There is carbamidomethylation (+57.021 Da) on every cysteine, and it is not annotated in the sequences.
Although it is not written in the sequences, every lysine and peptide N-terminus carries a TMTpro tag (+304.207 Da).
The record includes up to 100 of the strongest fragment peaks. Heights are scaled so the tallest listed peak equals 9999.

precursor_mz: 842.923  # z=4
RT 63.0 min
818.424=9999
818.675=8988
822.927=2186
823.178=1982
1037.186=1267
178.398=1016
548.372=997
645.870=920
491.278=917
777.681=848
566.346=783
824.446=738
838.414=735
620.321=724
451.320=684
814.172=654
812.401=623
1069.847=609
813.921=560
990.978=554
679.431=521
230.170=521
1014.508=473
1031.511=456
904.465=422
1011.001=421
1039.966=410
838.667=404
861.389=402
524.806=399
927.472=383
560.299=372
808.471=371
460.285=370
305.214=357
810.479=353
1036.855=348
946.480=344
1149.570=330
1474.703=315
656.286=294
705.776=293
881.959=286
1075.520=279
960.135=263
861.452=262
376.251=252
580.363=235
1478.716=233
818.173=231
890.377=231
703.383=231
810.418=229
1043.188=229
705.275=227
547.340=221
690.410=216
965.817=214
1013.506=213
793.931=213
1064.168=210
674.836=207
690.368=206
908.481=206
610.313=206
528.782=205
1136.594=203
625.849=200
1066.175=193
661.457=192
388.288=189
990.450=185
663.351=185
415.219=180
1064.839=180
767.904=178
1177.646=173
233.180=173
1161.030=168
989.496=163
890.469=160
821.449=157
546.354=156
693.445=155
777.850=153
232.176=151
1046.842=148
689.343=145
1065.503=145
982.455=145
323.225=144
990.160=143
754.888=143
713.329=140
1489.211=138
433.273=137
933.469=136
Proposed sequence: ADS[Phospho]EKEEEDIEDIEENTRPK
Conf.: 99%
Next best: none
PTMs: phosphorylation on S3; Backbone bonds with an ion: 17 of 19; Measured neutral mass: 3367.663 Da; Peptide ends: one end was not made by the enzyme
Fragment ions:
whole tag 305.214
b1 376.251
y1 451.320
y5 2+ 460.285
b2 491.278
y6 2+ 524.806
y2 548.372
b3-H3PO4 560.299
b5 2+ 610.313
b6-H3PO4 2+ 625.849
y8 2+ 645.870
b6 2+ 674.836
b4-H3PO4 689.343
b7-H3PO4 2+ 690.368
y9 2+ 703.383
b8-H3PO4 2+ 754.888
y10 2+ 767.904
b9-H3PO4 2+ 812.401
precursor-H3PO4 4+ 818.424
precursor-H3PO4 4+ isotope 818.675
y11 2+ 824.446
precursor-H2O 4+ 838.414
precursor-NH3 4+ 838.667
b9 2+ 861.389
y16 3+ 861.452
y12 2+ 881.959
y17 3+ 904.465
b11-H3PO4 2+ 933.469
y13 2+ 946.480
y18 3+ 960.135
b11 2+ 982.455
b12-H3PO4 2+ 990.978
y14 2+ 1011.001
b12 2+ 1039.966
y15 2+ 1075.520
b14 2+ 1161.030
y7 1177.646

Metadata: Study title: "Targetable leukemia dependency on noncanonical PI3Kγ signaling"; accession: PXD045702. Source species: Homo sapiens. Protease for the digest: trypsin. Run on Orbitrap Fusion Lumos, fragmented with HCD.